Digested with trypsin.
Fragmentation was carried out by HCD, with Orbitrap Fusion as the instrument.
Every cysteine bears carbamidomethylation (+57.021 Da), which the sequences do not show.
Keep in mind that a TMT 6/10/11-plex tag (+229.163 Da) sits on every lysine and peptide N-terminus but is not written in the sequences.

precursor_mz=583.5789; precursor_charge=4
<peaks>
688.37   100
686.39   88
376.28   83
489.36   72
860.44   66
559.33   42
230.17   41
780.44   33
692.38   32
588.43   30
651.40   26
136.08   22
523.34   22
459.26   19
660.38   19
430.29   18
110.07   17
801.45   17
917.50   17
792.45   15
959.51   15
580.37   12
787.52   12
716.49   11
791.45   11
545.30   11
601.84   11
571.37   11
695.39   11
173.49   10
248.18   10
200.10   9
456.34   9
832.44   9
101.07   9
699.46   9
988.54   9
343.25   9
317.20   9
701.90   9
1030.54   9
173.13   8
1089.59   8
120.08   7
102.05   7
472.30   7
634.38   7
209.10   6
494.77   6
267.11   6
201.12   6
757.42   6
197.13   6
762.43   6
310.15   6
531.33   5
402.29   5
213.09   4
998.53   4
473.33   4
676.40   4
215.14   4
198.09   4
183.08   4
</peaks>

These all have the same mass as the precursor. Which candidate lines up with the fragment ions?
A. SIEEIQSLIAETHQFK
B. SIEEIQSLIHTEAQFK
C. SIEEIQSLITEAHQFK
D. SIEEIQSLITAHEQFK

The answer is D.

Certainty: secure, 99%
Marked peaks:
* 101.07 = immonium Q
* 102.05 = immonium E
* 110.07 = immonium H
* 120.08 = immonium F
* 173.13 = internal SL-CO
* 197.13 = internal IT-H2O
* 201.12 = internal SL
* 209.10 = internal AH
* 215.14 = internal IT
* 230.17 = cleaved tag
* 267.11 = internal HE
* 310.15 = internal TAH
* 317.20 = b1
* 376.28 = y1
* 402.29 = a2
* 430.29 = b2
* 459.26 = y5++
* 494.77 = y6++
* 523.34 = y2
* 531.33 = a3
* 545.30 = y7++
* 559.33 = b3
* 601.84 = y8++
* 634.38 = y3-NH3
* 651.40 = y3
* 660.38 = a4
* 688.37 = b4
* 701.90 = y10++
* 757.42 = y11-NH3++
* 762.43 = y4-H2O
* 780.44 = y4
* 801.45 = b5
* 832.44 = b13-NH3++
* 917.50 = y5
* 988.54 = y6
* 998.53 = b7-H2O
* 1089.59 = y7